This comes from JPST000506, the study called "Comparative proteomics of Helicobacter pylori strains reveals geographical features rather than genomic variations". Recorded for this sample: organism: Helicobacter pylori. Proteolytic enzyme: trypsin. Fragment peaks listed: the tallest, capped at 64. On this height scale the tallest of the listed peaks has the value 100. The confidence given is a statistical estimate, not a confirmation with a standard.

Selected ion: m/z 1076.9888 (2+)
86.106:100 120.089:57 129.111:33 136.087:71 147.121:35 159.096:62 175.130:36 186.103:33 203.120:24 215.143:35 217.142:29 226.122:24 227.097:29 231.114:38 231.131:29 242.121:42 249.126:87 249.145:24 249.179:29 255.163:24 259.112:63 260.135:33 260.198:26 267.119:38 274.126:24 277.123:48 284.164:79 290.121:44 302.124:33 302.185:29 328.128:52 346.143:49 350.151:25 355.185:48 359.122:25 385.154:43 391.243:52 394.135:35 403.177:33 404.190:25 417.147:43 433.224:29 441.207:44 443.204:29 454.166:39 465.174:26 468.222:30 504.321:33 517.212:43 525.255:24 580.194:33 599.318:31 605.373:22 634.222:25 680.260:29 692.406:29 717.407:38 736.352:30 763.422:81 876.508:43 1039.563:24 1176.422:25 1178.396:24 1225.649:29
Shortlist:
  EFSGNYDDWYIASTLMIK: 90%
Monoisotopic mass: 2151.9823 Da | Precursor mass error: -8.9 ppm | Explained intensity: 23% | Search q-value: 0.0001 | Neutral mass: 2151.963 Da
Labelled peaks:
a2: 249.126
b2-H2O: 259.112
y2: 260.198
b2: 277.123
b3-H2O: 346.143
y3: 391.243
y4: 504.321
b5-H2O: 517.212
y5: 605.373
b6-H2O: 680.260
y6: 692.406
y8: 876.508
y10: 1225.649